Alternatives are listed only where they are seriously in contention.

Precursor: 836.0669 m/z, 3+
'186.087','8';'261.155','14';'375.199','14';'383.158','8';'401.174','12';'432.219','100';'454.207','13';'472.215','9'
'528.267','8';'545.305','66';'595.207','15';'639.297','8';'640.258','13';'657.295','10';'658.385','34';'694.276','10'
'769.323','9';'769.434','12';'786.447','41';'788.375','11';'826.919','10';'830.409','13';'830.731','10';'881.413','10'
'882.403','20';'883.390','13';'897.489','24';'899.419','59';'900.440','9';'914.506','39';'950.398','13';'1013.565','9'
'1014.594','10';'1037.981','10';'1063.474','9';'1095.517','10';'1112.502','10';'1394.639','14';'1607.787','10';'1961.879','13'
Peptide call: GQNTAGQEINVTC(triox)EVQQLLGNNK (prob. 0.85)
Elemental formula: C100H168N32O41S
Backbone bonds with an ion: 13 of 22
Precursor neutral mass: 2505.179 Da
Order not fixed by the main ion series: G1-Q2, N3-T4, G6-Q7, E8-I9, N10-E14, N22-K23
Assigned peaks:
'186.087','8' <b2>;'261.155','14' <y2>;'375.199','14' <y3>;'383.158','8' <unassigned>;'401.174','12' <b4>;'432.219','100' <y4>;'454.207','13' <b5-H2O>;'472.215','9' <b5>
'528.267','8' <unassigned>;'545.305','66' <y5>;'595.207','15' <unassigned>;'639.297','8' <unassigned>;'640.258','13' <unassigned>;'657.295','10' <b7>;'658.385','34' <y6>;'694.276','10' <unassigned>
'769.323','9' <unassigned>;'769.434','12' <unassigned>;'786.447','41' <y7>;'788.375','11' <unassigned>;'826.919','10' <unassigned>;'830.409','13' <unassigned>;'830.731','10' <unassigned>;'881.413','10' <b9-H2O>
'882.403','20' <b9-NH3>;'883.390','13' <unassigned>;'897.489','24' <y8-NH3>;'899.419','59' <b9>;'900.440','9' <unassigned>;'914.506','39' <y8>;'950.398','13' <unassigned>;'1013.565','9' <y9>
'1014.594','10' <unassigned>;'1037.981','10' <unassigned>;'1063.474','9' <unassigned>;'1095.517','10' <b11-NH3>;'1112.502','10' <unassigned>;'1394.639','14' <unassigned>;'1607.787','10' <unassigned>;'1961.879','13' <b18>

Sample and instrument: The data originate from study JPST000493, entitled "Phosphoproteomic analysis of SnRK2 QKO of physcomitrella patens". Conditions of this sample: organism: Physcomitrella patens. Proteolysis was carried out with trypsin. Mass spectrometer: TripleTOF 5600.